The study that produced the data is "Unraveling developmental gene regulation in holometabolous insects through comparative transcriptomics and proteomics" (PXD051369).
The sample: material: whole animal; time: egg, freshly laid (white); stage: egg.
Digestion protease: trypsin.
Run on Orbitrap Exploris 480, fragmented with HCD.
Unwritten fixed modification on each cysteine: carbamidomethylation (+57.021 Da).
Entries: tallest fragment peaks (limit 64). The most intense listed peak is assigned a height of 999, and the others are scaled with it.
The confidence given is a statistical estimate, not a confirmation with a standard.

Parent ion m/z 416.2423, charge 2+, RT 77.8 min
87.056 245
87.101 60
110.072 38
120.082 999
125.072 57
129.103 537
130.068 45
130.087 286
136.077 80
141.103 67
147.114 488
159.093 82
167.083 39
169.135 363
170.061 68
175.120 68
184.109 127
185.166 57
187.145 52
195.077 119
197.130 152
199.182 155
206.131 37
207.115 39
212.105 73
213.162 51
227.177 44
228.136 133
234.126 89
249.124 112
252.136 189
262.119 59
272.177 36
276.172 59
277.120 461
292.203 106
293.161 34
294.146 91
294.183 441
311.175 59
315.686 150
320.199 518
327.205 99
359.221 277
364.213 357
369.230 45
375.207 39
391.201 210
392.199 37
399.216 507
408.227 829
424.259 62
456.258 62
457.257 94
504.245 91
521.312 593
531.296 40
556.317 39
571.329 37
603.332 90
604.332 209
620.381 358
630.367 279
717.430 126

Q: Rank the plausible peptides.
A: NPVINFK
Confidence: almost certain

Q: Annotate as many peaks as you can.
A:
87.056: a1+
120.082: immonium F
129.103: y1-H2O+
130.087: y1-NH3+
147.114: y1+
169.135: PV-CO internal
184.109: a2+
185.166: VI-CO internal
195.077: b2-NH3+
197.130: PV internal
212.105: b2+
213.162: VI internal
228.136: IN internal
234.126: NF-CO internal
262.119: NF internal
276.172: y2-H2O+
293.161: b3-H2O+
294.146: b3-NH3+
294.183: y2+
311.175: b3+
327.205: VIN internal
359.221: y6++
375.207: INF internal
391.201: y3-NH3+
408.227: y3+
424.259: b4+
521.312: y4+
571.329: PVINF internal
620.381: y5+
717.430: y6+

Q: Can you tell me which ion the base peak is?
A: mz=120.082; ion=immonium F; description=the immonium ion of phenylalanine

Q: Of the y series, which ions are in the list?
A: y1, y2, y3, y4, y5 and y6.

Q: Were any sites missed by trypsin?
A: There are none.

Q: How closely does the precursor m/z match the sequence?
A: A theoretical m/z of 416.2398 puts the error at +6.0 ppm.